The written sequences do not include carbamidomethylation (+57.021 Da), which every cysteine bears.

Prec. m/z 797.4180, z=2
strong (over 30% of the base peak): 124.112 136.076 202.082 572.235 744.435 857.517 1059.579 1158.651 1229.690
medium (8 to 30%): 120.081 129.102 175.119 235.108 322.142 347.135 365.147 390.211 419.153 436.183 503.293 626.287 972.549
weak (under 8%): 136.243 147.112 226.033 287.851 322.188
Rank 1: NSYAVSDLGLAITNR
Assignment confidence: confident, 99%
PTMs: none; Molecular formula: C68H112N20O24; Monoisotopic mass: 1592.8158 Da; Precursor error: +3.5 ppm; Matched intensity: 72%; Cleavages seen: 10 of 14; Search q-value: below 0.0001; From protein: Tudor domain-containing protein (LOC101266989, A0A3Q7IRZ0); Protein positions: 1049-1063; Taxon: Solanum lycopersicum; Neutral mass: 1592.821 Da; Order not fixed by the main ion series: N1-S2, G9-A11, T13-N14
Assignments:
mz,ion
1059.579,y10
136.076,imm. Y
1158.651,y11
1229.690,y12
744.435,y7
857.517,y8
202.082,b2
365.147,b3
436.183,b4
972.549,y9
347.135,b3-H2O
235.108,internal YA
175.119,y1
390.211,y3
322.142,internal SYA
503.293,y4
419.153,b4-NH3

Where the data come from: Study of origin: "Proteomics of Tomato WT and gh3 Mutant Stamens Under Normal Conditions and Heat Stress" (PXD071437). The sample derives from Solanum lycopersicum. Sample conditions: strain: Micro-Tom; material: stamens from 10 mm floral buds. Cleaved with trypsin. Acquired on Q Exactive.